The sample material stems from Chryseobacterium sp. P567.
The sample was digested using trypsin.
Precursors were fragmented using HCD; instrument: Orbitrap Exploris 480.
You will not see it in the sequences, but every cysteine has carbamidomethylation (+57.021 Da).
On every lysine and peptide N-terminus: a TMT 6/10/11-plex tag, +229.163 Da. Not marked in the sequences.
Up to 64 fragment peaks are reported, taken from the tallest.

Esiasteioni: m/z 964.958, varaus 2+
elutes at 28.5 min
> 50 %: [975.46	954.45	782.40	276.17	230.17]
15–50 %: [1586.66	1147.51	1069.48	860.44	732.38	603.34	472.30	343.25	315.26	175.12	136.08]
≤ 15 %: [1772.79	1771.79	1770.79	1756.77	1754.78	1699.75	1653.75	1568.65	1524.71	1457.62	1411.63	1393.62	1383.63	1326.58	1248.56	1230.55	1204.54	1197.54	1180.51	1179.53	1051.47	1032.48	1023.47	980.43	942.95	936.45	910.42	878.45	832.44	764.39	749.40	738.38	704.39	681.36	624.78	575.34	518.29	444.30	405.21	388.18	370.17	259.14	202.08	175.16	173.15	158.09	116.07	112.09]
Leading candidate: IEMEQN[+0.9840]GDTYIETR
ID confidence: 0.50
Runners-up: LEMEQN[+0.9840]GDTYIETR (prob. 0.50)
Explained peaks (top candidate): 954.45 y8 | 782.40 y6 | 276.17 y2 | 230.17 tag ion | 975.46 b6 | 472.30 b2 | 732.38 b4 | 343.25 b1 | 1147.51 b8 | 175.12 y1 | 860.44 b5 | 315.26 a1 | 1069.48 y9 | 603.34 b3 | 1586.66 y13 | 136.08 Y immonium | 1457.62 y12 | 1197.54 y10 | 1248.56 b9 | 1411.63 b10 | 704.39 a4 | 259.14 y2-NH3 | 1051.47 y9-H2O | 1653.75 b12 | 1326.58 y11 | 444.30 a2 | 158.09 y1-NH3 | 832.44 a5 | 681.36 y5 | 1230.55 b9-H2O | 405.21 y3 | 1180.51 y10-NH3 | 518.29 y4 | 1524.71 b11 | 575.34 a3 | 1383.63 a10 | 1032.48 b7 | 1568.65 y13-H2O | 388.18 y3-NH3 | 1393.62 b10-H2O | 112.09 R-NH3 immonium | 936.45 y8-H2O | 1179.53 y10-H2O | 764.39 y6-H2O